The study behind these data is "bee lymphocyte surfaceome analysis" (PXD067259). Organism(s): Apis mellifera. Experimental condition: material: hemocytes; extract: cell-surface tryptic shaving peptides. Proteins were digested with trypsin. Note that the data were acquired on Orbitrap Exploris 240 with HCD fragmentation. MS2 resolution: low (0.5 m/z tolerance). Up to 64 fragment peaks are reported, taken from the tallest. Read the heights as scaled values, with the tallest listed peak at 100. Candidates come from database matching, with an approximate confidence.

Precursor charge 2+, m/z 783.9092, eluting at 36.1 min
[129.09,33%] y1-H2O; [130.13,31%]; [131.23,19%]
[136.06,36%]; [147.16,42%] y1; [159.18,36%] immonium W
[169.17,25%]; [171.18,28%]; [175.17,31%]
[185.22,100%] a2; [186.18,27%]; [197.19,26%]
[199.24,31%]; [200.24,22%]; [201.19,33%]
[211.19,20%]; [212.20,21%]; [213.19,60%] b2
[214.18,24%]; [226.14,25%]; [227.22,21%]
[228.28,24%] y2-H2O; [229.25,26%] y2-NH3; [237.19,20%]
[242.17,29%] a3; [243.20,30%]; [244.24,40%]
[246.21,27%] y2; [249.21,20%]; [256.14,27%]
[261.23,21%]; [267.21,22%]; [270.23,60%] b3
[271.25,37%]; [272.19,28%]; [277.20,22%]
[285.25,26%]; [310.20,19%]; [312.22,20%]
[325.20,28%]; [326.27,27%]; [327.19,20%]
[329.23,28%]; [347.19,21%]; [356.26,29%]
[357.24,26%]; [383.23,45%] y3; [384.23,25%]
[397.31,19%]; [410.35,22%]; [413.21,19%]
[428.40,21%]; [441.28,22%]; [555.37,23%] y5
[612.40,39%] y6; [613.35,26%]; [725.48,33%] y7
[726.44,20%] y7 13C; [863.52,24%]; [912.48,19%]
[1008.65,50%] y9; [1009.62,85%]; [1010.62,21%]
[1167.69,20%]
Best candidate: VLGMGTPWLGGDHVK
P(correct): 99%
Mods: none; Elemental formula: C71H111N19O19S; Calculated mass: 1565.8024 Da; Precursor mass error: +0.9 ppm; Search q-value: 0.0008; Protein: Procollagen-lysine,2-oxoglutarate 5-dioxygenase 3 isoform X3 (LOC100578909, A0A7M7IH56); Organism: Apis mellifera; Neutral mass: 1565.804 Da